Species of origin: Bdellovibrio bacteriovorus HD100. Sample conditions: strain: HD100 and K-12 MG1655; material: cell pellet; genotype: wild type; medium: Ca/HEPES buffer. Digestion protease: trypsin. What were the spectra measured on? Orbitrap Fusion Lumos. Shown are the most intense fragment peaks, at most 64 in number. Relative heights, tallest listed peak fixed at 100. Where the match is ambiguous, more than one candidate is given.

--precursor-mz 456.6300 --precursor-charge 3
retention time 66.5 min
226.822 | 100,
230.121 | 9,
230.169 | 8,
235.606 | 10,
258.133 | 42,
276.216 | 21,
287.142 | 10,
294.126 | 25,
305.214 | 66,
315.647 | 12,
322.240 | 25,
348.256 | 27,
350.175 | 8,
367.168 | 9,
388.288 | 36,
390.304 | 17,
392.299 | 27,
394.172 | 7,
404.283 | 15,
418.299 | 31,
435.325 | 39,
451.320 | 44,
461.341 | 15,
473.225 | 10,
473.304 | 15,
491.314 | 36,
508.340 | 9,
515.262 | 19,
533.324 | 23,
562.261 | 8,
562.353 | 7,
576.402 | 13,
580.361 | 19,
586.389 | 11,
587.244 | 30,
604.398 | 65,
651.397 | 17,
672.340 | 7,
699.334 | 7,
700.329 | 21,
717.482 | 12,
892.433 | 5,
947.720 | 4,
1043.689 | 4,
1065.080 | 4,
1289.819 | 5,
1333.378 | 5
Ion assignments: 451.320 is y1, 580.361 is y2, 651.397 is y3, 404.283 is b1, 491.314 is b2, 604.398 is b3, 717.482 is b4, 562.353 is y2-18, 473.304 is b2-18, 586.389 is b3-18, 576.402 is a3, 305.214 is tag ion
Top candidate: [TMTpro]-VSLIAEK[TMTpro]
Probability correct: 99%
Could also be: -
Theoretical neutral mass: 1366.8681 Da
Precursor error: +0.1 ppm
Matched intensity: 33%
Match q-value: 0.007
Order not fixed by the main ion series: none